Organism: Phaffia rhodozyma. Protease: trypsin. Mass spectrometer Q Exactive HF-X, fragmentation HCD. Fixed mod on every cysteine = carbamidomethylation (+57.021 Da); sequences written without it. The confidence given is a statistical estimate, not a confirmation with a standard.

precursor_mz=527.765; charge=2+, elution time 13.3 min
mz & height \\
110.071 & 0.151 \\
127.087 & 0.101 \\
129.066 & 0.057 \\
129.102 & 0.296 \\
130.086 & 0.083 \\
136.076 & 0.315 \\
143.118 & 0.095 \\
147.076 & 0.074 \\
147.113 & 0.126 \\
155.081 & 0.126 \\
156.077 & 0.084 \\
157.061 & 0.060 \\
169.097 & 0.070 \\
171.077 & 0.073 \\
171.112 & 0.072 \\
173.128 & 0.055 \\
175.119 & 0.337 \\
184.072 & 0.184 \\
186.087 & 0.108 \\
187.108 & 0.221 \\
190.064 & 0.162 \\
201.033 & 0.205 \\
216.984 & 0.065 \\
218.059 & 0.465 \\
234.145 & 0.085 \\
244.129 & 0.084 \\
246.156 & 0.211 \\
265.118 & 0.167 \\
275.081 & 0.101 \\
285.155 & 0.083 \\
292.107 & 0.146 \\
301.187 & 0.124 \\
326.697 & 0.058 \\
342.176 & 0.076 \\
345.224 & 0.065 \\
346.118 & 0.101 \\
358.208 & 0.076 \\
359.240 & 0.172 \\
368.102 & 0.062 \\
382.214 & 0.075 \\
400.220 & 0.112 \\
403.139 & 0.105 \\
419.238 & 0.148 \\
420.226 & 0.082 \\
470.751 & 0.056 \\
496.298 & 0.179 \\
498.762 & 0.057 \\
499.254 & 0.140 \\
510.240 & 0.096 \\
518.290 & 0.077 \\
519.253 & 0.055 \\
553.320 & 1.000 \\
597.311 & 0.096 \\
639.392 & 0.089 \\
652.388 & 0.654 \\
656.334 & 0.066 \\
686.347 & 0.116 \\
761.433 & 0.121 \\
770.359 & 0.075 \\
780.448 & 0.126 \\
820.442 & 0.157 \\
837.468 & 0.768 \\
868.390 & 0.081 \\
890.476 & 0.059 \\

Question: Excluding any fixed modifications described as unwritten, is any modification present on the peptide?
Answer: Nope.

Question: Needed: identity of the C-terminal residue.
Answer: R, arginine.

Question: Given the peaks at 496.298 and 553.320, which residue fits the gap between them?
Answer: The observed gap, 57.022, agrees with the residue mass of glycine (G), 57.021.

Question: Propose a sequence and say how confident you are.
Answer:
- GCGQVGHLAR | near certain, 99%

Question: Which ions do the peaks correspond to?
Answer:
175.119 y1
246.156 y2
359.240 y3
496.298 y4
553.320 y5
652.388 y6
326.697 y6^2
780.448 y7
837.468 y8
419.238 y8^2
499.254 y9^2
218.059 b2
275.081 b3
403.139 b4
382.214 y7-NH3^2
820.442 y8-NH3
190.064 a2
519.253 p-NH3^2
186.087 internal-GQ
285.155 internal-GQV
342.176 internal-GQVG
346.118 internal-CGQ
110.071 imm(H)

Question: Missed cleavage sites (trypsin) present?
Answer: No missed cleavages.

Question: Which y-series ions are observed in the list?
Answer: y1, y2, y3, y4, y5, y6, y7, y8 and y9.

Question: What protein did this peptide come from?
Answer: Zinc knuckle domain protein (A0A0F7SHP6), residues 143 to 152.

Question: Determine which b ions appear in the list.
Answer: b2, b3 and b4.